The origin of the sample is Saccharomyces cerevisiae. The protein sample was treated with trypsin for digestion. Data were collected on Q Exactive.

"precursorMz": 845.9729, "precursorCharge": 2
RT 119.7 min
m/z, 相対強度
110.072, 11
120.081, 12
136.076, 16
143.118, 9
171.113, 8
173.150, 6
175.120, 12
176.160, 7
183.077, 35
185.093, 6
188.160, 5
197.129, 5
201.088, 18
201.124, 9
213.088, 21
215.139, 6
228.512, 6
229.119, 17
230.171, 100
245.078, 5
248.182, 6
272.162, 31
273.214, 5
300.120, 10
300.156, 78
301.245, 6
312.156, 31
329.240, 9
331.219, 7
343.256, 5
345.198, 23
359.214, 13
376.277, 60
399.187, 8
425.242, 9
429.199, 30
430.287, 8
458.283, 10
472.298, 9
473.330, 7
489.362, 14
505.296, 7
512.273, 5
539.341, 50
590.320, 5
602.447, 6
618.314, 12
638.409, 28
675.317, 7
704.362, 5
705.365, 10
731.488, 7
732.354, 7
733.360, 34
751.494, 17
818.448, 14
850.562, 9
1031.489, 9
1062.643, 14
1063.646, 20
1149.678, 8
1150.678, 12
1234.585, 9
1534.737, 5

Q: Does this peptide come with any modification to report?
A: Yes. The peptide carries the following: acetylation on the N-terminus and a TMT 6/10/11-plex tag on K13.

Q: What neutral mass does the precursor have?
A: First m/z − 1.00728, then × 2: 1689.931 Da.

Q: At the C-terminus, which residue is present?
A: Lysine, written K.

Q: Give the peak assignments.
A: y1 +K(tmt) 376.277; y2 +Y 539.341; y3 +V 638.409; y4 +L 751.494; y5 +V 850.562; y7 +PD 1062.643; y8 +S 1149.678; b2 +(ac)-SA 201.088; b3 +V 300.156; b4 +E 429.199; b2-H2O 183.077; a3 272.162; internal-SPD 300.120; internal-PDV 312.156; internal-SPDV 399.187; internal-PDVL 425.242; imm Y 136.076; cleaved tag 230.171

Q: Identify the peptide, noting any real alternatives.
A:
1) (ac)-SAVEISPDVLVYK(tmt), 99%

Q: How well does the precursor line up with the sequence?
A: That is an error of -4.7 ppm, since the calculated m/z is 845.9769.

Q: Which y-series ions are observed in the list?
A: y1, y2, y3, y4, y5, y7 and y8.